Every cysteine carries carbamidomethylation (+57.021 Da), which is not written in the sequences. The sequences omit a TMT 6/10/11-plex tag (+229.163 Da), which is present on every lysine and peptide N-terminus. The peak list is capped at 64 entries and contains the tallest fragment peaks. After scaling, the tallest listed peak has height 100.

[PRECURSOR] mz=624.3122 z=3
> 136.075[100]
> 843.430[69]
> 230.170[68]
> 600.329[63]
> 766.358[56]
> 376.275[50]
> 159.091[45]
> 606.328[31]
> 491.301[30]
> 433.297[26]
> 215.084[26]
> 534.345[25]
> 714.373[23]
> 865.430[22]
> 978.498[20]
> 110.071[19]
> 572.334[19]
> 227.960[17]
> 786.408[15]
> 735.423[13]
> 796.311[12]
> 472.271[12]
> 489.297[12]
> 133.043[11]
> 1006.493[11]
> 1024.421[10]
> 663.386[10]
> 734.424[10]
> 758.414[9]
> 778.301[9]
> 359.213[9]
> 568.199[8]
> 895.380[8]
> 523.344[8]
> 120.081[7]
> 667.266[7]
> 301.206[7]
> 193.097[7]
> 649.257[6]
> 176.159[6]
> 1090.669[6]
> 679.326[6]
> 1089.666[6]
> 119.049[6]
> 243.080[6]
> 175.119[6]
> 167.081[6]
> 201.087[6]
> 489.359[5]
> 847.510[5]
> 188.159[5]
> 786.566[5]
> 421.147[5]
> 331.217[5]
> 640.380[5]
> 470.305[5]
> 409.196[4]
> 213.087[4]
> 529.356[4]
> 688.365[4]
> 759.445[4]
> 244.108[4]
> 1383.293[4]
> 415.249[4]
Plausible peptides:
- ANGQWGYVCDDK - high
Chemical formula: C76[13C]8H125N19[15N]2O25S
Precursor error: +3.3 ppm
Bond coverage: 11 of 11
Source protein: Tequila, isoform G (teq, Q9VSU2)
Protein positions: 2246-2257
Organism: Drosophila melanogaster
Residues whose order the peaks leave open: none
Fragment annotation: 133.04 = Imm-C(cam), 136.08 = Imm-Y, 159.09 = Imm-W, 230.17 = whole tag, 244.11 = WG internal, 301.21 = b1, 376.28 = y1, 415.25 = b2, 472.27 = b3, 491.30 = y2, 572.33 = a4, 600.33 = b4, 606.33 = y3, 758.41 = a5, 766.36 = y4, 786.41 = b5, 843.43 = b6, 865.43 = y5, 978.50 = a7, 1006.49 = b7

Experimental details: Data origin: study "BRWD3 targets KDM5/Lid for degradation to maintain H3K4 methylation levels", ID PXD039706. Sample: Drosophila melanogaster. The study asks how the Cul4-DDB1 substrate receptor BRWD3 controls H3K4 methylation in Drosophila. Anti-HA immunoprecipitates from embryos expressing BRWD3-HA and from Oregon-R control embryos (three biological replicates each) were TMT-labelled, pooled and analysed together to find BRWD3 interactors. Recorded for this sample: material: embryos; time: 18-24 h after egg laying; extract: anti-HA immunoprecipitation; mixed conditions: BRWD3-HA IP and Oregon-R control IP, 3 replicates each. Protease for the digest: trypsin. The spectra come from Orbitrap Fusion, and fragmentation was by HCD.